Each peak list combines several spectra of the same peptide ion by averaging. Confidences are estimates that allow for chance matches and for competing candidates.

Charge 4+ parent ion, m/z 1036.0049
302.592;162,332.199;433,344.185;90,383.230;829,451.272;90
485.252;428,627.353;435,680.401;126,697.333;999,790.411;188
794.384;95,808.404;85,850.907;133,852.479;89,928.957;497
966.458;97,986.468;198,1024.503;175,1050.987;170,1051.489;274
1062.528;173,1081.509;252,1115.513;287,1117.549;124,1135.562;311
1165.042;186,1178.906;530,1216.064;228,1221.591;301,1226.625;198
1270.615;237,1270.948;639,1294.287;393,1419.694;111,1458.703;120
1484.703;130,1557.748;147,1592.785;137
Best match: FLAFEEGYLRPQFITVEEDGVNAYSSLPRDPDFYR (probable)
Explained intensity: 60%; Cleavages seen: 16 of 34; Residues the ladder does not order: F1-L2, P11-T15, G20-V21, N22-D30, P31-D32, F33-R35
Assigned peaks: 485.25 y3, 697.33 y5, 850.91 y14 2+, 928.96 y16 2+, 986.47 y17 2+, 1050.99 y18 2+, 1115.51 y19 2+, 1165.04 y20 2+, 1024.50 y26 3+, 1592.79 y27 2+, 1135.56 y29 3+, 1221.59 y31 3+, 1270.62 y32 3+, 1294.29 y33 3+, 332.20 b3, 794.38 b7, 1226.63 b10, 1051.49 y18 2+ isotope, 1270.95 y32 3+ isotope

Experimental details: The sample was prepared from Escherichia coli. The peptide ions were fragmented by HCD.